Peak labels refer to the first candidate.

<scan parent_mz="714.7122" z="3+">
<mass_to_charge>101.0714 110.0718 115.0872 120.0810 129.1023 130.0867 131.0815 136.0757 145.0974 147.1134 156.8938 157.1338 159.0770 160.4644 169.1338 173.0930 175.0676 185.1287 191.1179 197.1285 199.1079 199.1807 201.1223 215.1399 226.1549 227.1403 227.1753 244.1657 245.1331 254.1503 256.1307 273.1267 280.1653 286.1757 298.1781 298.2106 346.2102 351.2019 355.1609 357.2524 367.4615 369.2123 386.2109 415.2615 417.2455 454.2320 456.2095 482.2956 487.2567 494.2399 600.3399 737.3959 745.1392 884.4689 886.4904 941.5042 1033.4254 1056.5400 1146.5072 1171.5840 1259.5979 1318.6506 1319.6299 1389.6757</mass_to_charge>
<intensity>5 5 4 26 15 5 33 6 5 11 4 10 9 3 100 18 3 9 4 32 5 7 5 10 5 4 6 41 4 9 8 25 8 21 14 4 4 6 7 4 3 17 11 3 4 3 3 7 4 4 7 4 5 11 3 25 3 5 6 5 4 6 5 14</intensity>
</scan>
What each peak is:
m/z 101.07: immonium Q
m/z 110.07: immonium H
m/z 120.08: immonium F
m/z 129.10: y1-H2O
m/z 130.09: y1-NH3
m/z 131.08: a2
m/z 147.11: y1
m/z 159.08: b2
m/z 226.15: y2-H2O
m/z 227.14: y2-NH3
m/z 244.17: y2
m/z 256.13: b3
m/z 280.17: internal-PVT-H2O
m/z 286.18: internal-TAI
m/z 298.18: internal-PVT
m/z 357.25: y3
m/z 369.21: internal-APVT
m/z 454.23: internal-DQLP
m/z 494.24: internal-HDQL
m/z 600.34: y5
m/z 737.40: y6
m/z 884.47: y7
m/z 1056.54: y9
m/z 1171.58: y10
m/z 1318.65: y11
m/z 1389.68: y12
Best match: SAPVTAIIAFDTAFHDQLPK
Confidence: high
Molecular formula: C99H152N24O29
Monoisotopic mass: 2141.1157 Da
Bond coverage: 12 of 19
From protein: Putative NADH dehydrogenase/NAD(P)H nitroreductase H16_A1142 (nfnB1, Q0KCI8)
Residues: 79-98
Measured neutral mass: 2141.115 Da

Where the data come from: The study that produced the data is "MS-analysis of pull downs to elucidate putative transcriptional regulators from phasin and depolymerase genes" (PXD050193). The sample derives from Cupriavidus necator H16. Sample details: strain: Re2058/pCB113 (derived from H16); material: promoter pull-down eluate from crude protein extract; medium: mineral salts medium with canola oil and urea; treatment: promoter DNA pull-down. Digestion protease: trypsin. These spectra were measured on Q Exactive HF. Multiply charged fragments may be listed at their singly charged m/z, since the data were charge-deconvoluted.